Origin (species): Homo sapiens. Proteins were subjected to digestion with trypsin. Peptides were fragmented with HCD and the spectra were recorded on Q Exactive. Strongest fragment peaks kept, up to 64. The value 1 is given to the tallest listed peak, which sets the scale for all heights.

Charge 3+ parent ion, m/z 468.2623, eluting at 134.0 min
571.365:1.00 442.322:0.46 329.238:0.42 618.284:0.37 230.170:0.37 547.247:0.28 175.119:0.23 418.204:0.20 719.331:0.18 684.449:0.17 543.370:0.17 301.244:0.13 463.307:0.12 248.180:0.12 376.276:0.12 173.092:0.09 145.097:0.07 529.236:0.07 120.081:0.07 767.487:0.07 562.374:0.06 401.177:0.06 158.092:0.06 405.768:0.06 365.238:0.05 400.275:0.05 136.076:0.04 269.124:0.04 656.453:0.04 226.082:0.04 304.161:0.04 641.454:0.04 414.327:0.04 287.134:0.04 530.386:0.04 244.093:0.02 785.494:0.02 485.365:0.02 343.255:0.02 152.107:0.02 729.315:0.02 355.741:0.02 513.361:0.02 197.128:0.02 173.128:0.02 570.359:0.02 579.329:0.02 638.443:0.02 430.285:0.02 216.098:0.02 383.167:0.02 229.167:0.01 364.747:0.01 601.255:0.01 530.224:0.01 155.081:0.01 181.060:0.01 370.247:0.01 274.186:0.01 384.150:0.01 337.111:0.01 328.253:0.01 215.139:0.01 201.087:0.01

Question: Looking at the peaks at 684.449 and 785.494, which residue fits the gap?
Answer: With a residue mass of 101.048, threonine (T) matches the gap of 101.045.

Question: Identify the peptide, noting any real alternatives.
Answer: [+229.1629]-VLELTAENER, secure

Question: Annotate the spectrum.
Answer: 145.10 is internal TA-CO, 155.08 is internal TA-H2O, 158.09 is y1-NH3, 173.09 is internal TA, 175.12 is y1, 197.13 is internal LT-H2O, 201.09 is internal AE, 215.14 is internal LT, 216.10 is internal EN-CO, 226.08 is internal EN-H2O, 230.17 is whole tag, 244.09 is internal EN, 287.13 is y2-NH3, 301.24 is a1, 304.16 is y2, 329.24 is b1, 401.18 is y3-NH3, 414.33 is a2, 418.20 is y3, 442.32 is b2, 529.24 is y4-H2O, 530.22 is y4-NH3, 543.37 is a3, 547.25 is y4, 571.37 is b3, 601.26 is y5-NH3, 618.28 is y5, 656.45 is a4, 684.45 is b4, 719.33 is y6, 767.49 is b5-H2O, 785.49 is b5

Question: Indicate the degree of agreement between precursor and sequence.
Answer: Theoretical m/z 468.2628; mass error -1.1 ppm.

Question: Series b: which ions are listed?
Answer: b1, b2, b3, b4 and b5.

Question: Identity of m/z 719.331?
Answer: The peak at m/z 719.331 is the ion y6, which here means the last 6 residues (TAENER), charge 1+.